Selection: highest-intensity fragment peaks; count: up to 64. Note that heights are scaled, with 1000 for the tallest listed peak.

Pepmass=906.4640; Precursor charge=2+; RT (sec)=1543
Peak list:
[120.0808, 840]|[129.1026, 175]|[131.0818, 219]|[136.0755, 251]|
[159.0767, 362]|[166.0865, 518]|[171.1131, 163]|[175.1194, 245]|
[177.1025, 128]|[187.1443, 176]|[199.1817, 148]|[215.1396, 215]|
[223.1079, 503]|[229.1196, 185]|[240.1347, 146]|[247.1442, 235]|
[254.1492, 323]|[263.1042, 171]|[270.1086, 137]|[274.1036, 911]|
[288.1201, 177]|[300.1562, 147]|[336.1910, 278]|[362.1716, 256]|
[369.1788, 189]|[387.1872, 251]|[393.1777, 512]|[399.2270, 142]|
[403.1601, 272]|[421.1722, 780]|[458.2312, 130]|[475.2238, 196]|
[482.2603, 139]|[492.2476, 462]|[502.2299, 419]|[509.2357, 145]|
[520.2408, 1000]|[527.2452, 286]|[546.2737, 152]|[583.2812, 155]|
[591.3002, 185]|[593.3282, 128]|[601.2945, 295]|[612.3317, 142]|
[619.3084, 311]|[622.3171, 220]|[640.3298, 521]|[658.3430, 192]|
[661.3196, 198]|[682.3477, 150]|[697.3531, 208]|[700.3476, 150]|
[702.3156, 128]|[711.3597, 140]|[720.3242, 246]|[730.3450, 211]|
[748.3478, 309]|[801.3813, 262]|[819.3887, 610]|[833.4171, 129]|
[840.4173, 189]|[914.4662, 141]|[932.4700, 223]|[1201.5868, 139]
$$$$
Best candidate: SADFVVEAIGTEVGTLGF (prob. 90%)
Modified residues: none; Molecular formula: C82H126N18O28; Precursor error: +8.0 ppm; Bonds covered: 12 of 17; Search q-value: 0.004; Observed mass: 1810.913 Da; Peptide ends: one end was not made by the enzyme; Residues whose order the peaks leave open: S1-A2, G10-E12, V13-T15
Assignments:
520.2408	b5+
274.1036	b3+
120.0808	imm F
421.1722	b4+
819.3887	b8+
166.0865	y1+
393.1777	a4+
223.1079	y2+
492.2476	a5+
502.2299	b5-H2O+
159.0767	b2+
619.3084	b6+
748.3478	b7+
601.2945	b6-H2O+
336.1910	y3+
403.1601	b4-H2O+
801.3813	b8-H2O+
362.1716	int. DFV
387.1872	int. GTEV
247.1442	int. FV
932.4700	b9+
131.0818	a2+
215.1396	int. TL
730.3450	b7-H2O+
229.1196	int. VE
288.1201	int. GTE
187.1443	int. TL-CO
263.1042	int. DF
171.1131	int. IG
300.1562	int. VEA
399.2270	int. VVEA
914.4662	b9-H2O+
270.1086	int. GTE-H2O
593.3282	y6+

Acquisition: The sample: strain: H9c2. Proteolytic enzyme: trypsin. Acquired with HCD fragmentation.